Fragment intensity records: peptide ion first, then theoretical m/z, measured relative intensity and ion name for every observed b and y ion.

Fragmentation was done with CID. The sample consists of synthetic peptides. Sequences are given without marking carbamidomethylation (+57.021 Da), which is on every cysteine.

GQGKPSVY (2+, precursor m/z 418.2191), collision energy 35
182.081 54 y1
186.087 39 b2
186.106 39 b4(2+)
243.109 3 b3
278.148 1 b6(2+)
281.150 2 y2
297.168 1 y5(2+)
325.679 1 y6(2+)
327.682 3 b7(2+)
368.182 1 y3
371.204 7 b4
389.708 3 y7(2+)
465.234 19 y4
468.257 1 b5
555.289 2 b6
593.329 4 y5
650.351 100 y6
654.357 72 b7

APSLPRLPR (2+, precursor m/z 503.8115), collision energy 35
169.097 19 b2
175.119 66 y1
256.129 39 b3
271.182 7 y4(2+)
272.172 49 y2
319.708 46 y5(2+)
368.229 12 b7(2+)
369.213 28 b4
376.250 33 y6(2+)
385.256 46 y3
419.767 84 y7(2+)
466.266 16 b5
468.293 93 y8(2+)
541.357 5 y4
622.367 100 b6
638.410 74 y5
735.451 45 b7
751.494 12 y6
832.504 39 b8
838.526 18 y7
935.578 2 y8

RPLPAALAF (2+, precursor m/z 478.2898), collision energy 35
166.086 19 y1
237.123 19 y2
254.161 3 b2
268.171 1 b5(2+)
303.690 1 b6(2+)
350.207 2 y3
360.232 28 b7(2+)
367.245 2 b3
395.750 100 b8(2+)
421.245 1 y4
464.298 1 b4
492.282 1 y5
535.335 1 b5
589.334 2 y6
606.372 7 b6
702.419 2 y7
719.456 39 b7
790.493 33 b8
799.471 1 y8

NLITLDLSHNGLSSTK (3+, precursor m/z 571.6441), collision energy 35
168.100 1 y3(2+)
228.134 7 b2
268.158 1 y5(2+)
335.193 1 y3
341.218 8 b3
422.220 2 y8(2+)
422.225 2 y4
442.266 1 b4
465.736 1 y9(2+)
504.280 1 b9(2+)
522.278 1 y10(2+)
535.309 1 y5
555.350 1 b5
561.301 1 b10(2+)
579.791 2 y11(2+)
589.812 1 b11(2+)
592.330 1 y6
636.333 6 y12(2+)
646.354 1 b12(2+)
670.377 1 b6
686.857 48 y13(2+)
689.870 1 b13(2+)
706.373 1 y7
733.386 1 b14(2+)
743.399 100 y14(2+)
783.461 1 b7
783.910 1 b15(2+)
799.941 1 y15(2+)
843.432 1 y8
870.493 1 b8
930.464 1 y9
1007.552 1 b9
1043.548 1 y10
1158.575 1 y11
1178.616 1 b11

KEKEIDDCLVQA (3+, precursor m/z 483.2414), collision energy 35
218.114 11 y2
258.145 1 b2
314.687 1 b5(2+)
317.182 1 y3
372.200 1 b6(2+)
386.240 1 b3
429.714 1 b7(2+)
430.266 2 y4
509.729 1 b8(2+)
515.282 1 b4
566.271 22 b9(2+)
590.297 1 y5
615.805 100 b10(2+)
628.366 1 b5
660.311 3 y11(2+)
679.835 97 b11(2+)
705.324 1 y6
743.393 1 b6
820.351 1 y7
858.420 1 b7
1018.451 1 b8
1131.535 1 b9
1230.604 1 b10

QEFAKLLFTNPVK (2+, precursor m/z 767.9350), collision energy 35
246.181 1 y2
258.108 5 b2
343.234 25 y3
353.200 1 y6(2+)
359.200 1 b6(2+)
405.177 11 b3
457.277 16 y4
466.284 1 y8(2+)
476.214 8 b4
489.276 2 b8(2+)
530.332 11 y9(2+)
558.325 27 y5
565.850 7 y10(2+)
604.309 7 b5
639.384 42 y11(2+)
645.348 3 b11(2+)
694.882 12 b12(2+)
703.906 12 y12(2+)
705.393 85 y6
717.393 14 b6
818.477 87 y7
830.477 15 b7
931.561 100 y8
977.545 8 b8
1059.656 35 y9
1078.593 8 b9
1130.693 24 y10
1192.636 9 b10
1277.762 26 y11
1289.689 1 b11
1388.757 6 b12
1406.804 2 y12

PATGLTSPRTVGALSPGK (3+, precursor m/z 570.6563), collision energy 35
169.097 2 b2
194.613 1 y4(2+)
204.134 1 y2
251.155 1 y5(2+)
270.145 3 b3
301.187 5 y3
315.184 1 y7(2+)
327.166 1 b4
364.719 1 y8(2+)
388.219 2 y4
415.243 1 y9(2+)
440.250 4 b5
441.246 1 b9(2+)
491.769 1 b10(2+)
493.293 1 y10(2+)
501.303 1 y5
541.298 7 b6
541.304 7 b11(2+)
541.819 7 y11(2+)
572.340 1 y6
585.336 9 y12(2+)
605.333 1 b13(2+)
628.330 1 b7
629.362 2 y7
635.859 27 y13(2+)
661.875 2 b14(2+)
692.401 9 y14(2+)
720.912 29 y15(2+)
728.430 1 y8
771.436 100 y16(2+)
782.428 2 b17(2+)
806.954 28 y17(2+)
829.478 1 y9
881.484 1 b9
985.579 1 y10
1081.600 1 b11
1082.632 1 y11
1169.664 1 y12
1209.659 1 b13
1322.743 1 b14
1409.775 1 b15

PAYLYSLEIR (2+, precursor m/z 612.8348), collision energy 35
175.119 1 y1
288.203 20 y2
332.160 42 b3
390.716 1 y6(2+)
417.246 38 y3
445.245 31 b4
447.258 1 y7(2+)
528.790 2 y8(2+)
530.330 13 y4
564.308 1 y9(2+)
608.308 1 b5
617.362 13 y5
695.340 5 b6
780.425 100 y6
808.424 2 b7
893.509 36 y7
937.467 10 b8
1050.551 3 b9
1056.572 50 y8
1127.609 8 y9

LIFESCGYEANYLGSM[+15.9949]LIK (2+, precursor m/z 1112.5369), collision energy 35
373.281 6 y3
374.244 6 b3
503.286 11 b4
520.316 8 y4
563.302 3 y10(2+)
590.318 5 b5
607.348 22 y5
627.824 1 y11(2+)
664.370 100 y6
709.355 2 y12(2+)
750.349 7 b6
777.454 67 y7
807.371 9 b7
861.397 18 y15(2+)
925.919 8 y16(2+)
940.517 50 y8
970.434 31 b8
1054.560 77 y9
1099.476 30 b9
1125.597 64 y10
1170.514 30 b10
1254.640 99 y11
1284.557 22 b11
1417.703 24 y12
1447.620 30 b12
1474.725 47 y13
1560.704 41 b13
1617.725 10 b14
1634.755 24 y14
1704.757 8 b15
1721.787 27 y15
1850.830 2 y16
1851.793 9 b16
1964.877 3 b17
1997.898 2 y17

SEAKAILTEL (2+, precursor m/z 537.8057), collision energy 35
217.082 12 b2
244.129 3 b5(2+)
261.145 14 y2
288.119 3 b3
357.213 1 b7(2+)
362.192 38 y3
394.250 1 y7(2+)
407.737 6 b8(2+)
416.214 9 b4
429.768 1 y8(2+)
472.258 100 b9(2+)
475.276 41 y4
487.251 8 b5
494.290 1 y9(2+)
588.360 6 y5
600.335 47 b6
659.397 5 y6
713.419 62 b7
787.492 4 y7
814.467 46 b8
858.529 27 y8
943.509 38 b9
987.572 1 y9

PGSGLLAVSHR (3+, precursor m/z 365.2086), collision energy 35
155.081 5 b2
156.593 3 y2(2+)
175.119 8 y1
200.109 11 y3(2+)
242.114 2 b3
249.643 37 y4(2+)
285.161 36 y5(2+)
299.135 23 b4
312.178 21 y2
341.703 13 y6(2+)
398.245 2 y7(2+)
399.210 100 y3
412.219 36 b5
426.756 6 y8(2+)
460.253 17 b10(2+)
470.272 18 y9(2+)
498.278 93 y4
498.783 93 y10(2+)
525.303 40 b6
569.315 29 y5
596.340 46 b7
682.399 2 y6
695.409 3 b8
782.441 1 b9
795.484 1 y7

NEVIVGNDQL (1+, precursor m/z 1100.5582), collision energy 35
343.161 12 b3
375.187 2 y3
456.245 25 b4
489.230 3 y4
546.252 26 y5
555.314 35 b5
612.335 8 b6
645.320 100 y6
726.378 11 b7
758.404 60 y7
841.405 32 b8
857.473 17 y8
969.464 58 b9
986.515 4 y9